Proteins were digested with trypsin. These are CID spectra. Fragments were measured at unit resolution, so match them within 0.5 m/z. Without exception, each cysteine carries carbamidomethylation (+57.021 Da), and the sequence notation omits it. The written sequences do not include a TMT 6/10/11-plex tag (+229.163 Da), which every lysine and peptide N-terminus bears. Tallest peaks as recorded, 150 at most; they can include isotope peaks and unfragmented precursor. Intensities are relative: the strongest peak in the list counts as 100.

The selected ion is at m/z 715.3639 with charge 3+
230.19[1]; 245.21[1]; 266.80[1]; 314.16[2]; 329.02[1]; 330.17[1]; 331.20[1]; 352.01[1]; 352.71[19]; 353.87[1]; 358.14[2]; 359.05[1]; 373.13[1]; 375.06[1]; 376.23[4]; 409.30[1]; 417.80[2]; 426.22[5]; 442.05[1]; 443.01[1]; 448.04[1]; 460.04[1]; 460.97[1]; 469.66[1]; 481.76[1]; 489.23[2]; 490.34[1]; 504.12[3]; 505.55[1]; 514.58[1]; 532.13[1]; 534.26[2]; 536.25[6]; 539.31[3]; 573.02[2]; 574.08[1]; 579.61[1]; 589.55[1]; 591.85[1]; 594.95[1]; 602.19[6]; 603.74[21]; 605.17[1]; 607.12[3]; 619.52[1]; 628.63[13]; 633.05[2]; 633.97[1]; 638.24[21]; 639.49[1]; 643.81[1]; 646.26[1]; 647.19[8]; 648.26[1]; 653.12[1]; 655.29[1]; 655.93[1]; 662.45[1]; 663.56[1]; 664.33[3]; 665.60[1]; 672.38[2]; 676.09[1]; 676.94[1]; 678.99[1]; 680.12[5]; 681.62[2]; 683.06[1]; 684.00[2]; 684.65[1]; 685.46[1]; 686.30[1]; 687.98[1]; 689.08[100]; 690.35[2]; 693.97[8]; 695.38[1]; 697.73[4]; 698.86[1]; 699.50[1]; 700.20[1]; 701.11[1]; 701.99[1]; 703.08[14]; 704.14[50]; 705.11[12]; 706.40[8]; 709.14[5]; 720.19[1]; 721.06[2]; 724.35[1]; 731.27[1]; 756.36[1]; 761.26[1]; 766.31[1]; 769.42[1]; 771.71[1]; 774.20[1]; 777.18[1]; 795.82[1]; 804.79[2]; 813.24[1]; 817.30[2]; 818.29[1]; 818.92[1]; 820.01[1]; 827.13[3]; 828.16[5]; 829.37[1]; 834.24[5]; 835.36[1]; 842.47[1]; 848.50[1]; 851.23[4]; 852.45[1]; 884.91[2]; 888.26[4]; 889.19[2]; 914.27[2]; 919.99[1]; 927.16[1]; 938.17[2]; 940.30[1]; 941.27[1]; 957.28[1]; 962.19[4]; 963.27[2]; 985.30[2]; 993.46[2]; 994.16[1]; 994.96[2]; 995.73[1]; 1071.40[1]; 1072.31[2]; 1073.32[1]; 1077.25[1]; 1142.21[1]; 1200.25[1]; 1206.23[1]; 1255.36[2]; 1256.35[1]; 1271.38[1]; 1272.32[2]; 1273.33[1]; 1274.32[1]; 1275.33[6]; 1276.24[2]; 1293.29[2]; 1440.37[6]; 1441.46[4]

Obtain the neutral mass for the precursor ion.
2143.070 Da, which is the difference m/z − 1.00728 multiplied by 3.

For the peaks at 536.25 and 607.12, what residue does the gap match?
Observed 70.87, residue mass 71.04, matched to alanine (A).

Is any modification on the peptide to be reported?
No reportable modification.

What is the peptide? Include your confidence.
1. SSTVVMQDESFPACK (99%)

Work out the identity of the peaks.
536.25 y(2), 607.12 y(3), 704.14 y(4), 352.71 y(4)++, 851.23 y(5), 426.22 y(5)++, 938.17 y(6), 703.08 b(5), 962.19 b(7), 539.31 b(8)++, 603.74 b(9)++, 1440.37 b(11), 804.79 b(13)++, 884.91 b(14)++, 1275.33 b(10)-H2O, 638.24 b(10)-H2O++, 705.11 y(4) isotope, 963.27 b(7) isotope, 1276.24 b(10)-H2O isotope

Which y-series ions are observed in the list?
y2, y3, y4, y5 and y6.

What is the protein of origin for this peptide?
Microtubule-associated protein 1A (Map1a, Q9QYR6), residues 2759 to 2773; it is shared, with other genes numbering 1.